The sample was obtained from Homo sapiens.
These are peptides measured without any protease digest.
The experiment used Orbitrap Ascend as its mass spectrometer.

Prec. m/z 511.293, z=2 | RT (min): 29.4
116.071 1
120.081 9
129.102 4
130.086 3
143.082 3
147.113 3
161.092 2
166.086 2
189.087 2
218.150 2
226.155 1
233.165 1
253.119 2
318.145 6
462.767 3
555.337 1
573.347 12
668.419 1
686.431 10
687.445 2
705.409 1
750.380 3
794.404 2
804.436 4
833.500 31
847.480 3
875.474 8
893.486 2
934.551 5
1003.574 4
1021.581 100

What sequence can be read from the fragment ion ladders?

The 2+ precursor ion, m/z 511.293, has neutral mass 1020.571 Da.

For the y series, read from the C-terminus and start from water plus a proton (19.018):
y1 147.113: +128.095 = K
y2 218.150: +71.037 = A
y(n) 573.347: +355.197 = residues not identified by this step
y(n) 686.431: +113.084 = L/I
y(n) 833.500: +147.069 = F
y(n) 934.551: +101.051 = T
The gap from the last y ion to the whole peptide (MH+) is 87.03, which corresponds to S

b ladder, starting at 1.007 for a proton, read from the N-terminus:
b2 189.087: +188.080 = a gap consistent with G + M, or S + T
b(n) 804.436: +615.349 = residues not identified by this step
b(n) 875.474: +71.038 = A
What remains between the final b ion and the whole peptide (MH+, less water)? 128.09 = K

The steps fix STFL<355.197>AK, where a mass stands for residues that they leave open. Leu and Ile weigh the same, so both are written L.

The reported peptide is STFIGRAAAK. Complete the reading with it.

355.197: GRAA, 355.197 by calculation
The peptide's calculated mass is 1020.572 Da.

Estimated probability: 0.99
Interpreted peaks:
  120.081 imm(F)
  129.102 y1-H2O
  130.086 y1-NH3
  143.082 AA internal
  147.113 y1
  161.092 a2
  189.087 b2
  218.150 y2
  318.145 b3-H2O
  573.347 y6
  686.431 y7
  804.436 b8
  833.500 y8
  847.480 a9
  875.474 b9
  934.551 y9
  1021.581 precursor